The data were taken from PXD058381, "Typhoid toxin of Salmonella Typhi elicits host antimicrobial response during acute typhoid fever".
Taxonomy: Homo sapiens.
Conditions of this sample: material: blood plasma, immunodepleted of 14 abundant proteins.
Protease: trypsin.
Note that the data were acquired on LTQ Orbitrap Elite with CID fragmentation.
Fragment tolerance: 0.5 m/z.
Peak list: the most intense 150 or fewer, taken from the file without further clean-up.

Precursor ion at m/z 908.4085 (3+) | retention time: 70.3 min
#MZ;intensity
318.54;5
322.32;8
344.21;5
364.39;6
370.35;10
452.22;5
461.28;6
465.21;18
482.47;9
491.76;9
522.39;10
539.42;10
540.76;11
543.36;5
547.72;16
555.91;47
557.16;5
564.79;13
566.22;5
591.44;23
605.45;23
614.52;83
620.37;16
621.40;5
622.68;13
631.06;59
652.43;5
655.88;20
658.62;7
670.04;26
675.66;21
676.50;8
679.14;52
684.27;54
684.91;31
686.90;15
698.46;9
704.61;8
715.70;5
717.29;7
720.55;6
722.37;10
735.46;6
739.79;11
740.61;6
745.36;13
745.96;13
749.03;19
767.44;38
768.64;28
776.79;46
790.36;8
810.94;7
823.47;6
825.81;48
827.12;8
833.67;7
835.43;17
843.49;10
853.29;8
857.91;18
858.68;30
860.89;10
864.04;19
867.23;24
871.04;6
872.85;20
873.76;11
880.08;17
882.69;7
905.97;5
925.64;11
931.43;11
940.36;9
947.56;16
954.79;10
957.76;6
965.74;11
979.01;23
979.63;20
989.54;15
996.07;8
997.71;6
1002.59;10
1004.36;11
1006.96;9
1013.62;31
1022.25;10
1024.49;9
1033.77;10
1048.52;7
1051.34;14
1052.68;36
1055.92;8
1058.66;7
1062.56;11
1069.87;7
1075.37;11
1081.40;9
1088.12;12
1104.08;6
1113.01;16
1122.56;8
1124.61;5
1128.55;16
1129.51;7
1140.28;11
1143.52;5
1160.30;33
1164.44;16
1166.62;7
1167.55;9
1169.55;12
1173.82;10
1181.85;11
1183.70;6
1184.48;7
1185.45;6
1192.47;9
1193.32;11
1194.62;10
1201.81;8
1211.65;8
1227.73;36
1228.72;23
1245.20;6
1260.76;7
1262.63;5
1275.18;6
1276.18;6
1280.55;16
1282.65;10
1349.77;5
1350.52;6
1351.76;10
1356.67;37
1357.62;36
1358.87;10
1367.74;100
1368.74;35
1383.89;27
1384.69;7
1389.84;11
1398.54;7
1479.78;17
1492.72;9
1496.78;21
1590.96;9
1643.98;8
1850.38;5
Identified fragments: nothing assigned
Proposed sequence: no reliable match